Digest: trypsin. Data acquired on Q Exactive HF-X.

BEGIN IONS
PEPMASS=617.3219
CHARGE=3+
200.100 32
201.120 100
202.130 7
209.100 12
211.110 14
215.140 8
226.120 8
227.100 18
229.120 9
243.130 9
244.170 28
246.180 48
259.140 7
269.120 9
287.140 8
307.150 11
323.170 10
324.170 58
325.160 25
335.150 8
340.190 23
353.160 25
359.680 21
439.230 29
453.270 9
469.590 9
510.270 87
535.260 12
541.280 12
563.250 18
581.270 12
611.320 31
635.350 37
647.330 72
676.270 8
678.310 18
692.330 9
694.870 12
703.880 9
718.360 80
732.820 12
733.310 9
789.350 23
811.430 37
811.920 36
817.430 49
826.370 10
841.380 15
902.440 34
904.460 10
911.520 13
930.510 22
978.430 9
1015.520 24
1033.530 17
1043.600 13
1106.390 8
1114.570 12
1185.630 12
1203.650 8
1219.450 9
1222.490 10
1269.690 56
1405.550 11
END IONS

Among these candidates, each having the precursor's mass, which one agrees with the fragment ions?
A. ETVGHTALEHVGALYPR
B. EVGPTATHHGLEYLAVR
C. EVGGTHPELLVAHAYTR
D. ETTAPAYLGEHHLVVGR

Choose C, EVGGTHPELLVAHAYTR. Count the b and y ions that match: 0 for A, 2 for B, 18 for C and 0 for D.

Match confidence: 99%
Interpreted peaks:
201.120	a2
211.110	b2-H2O
229.120	b2
259.140	y2-NH3
324.170	y5 2+
359.680	y6 2+
439.230	y3
453.270	int. PELL
510.270	y4
563.250	b6-H2O
581.270	b6
611.320	prec-H2O 3+
635.350	y11 2+
647.330	y5
678.310	b7
694.870	y12-H2O 2+
703.880	y12 2+
718.360	y6
789.350	b8-H2O
811.430	y15 2+
817.430	y7
902.440	b9-H2O
930.510	y8
1015.520	b10-H2O
1033.530	b10
1043.600	y9
1114.570	b11-H2O
1185.630	b12-H2O
1203.650	b12
1269.690	y11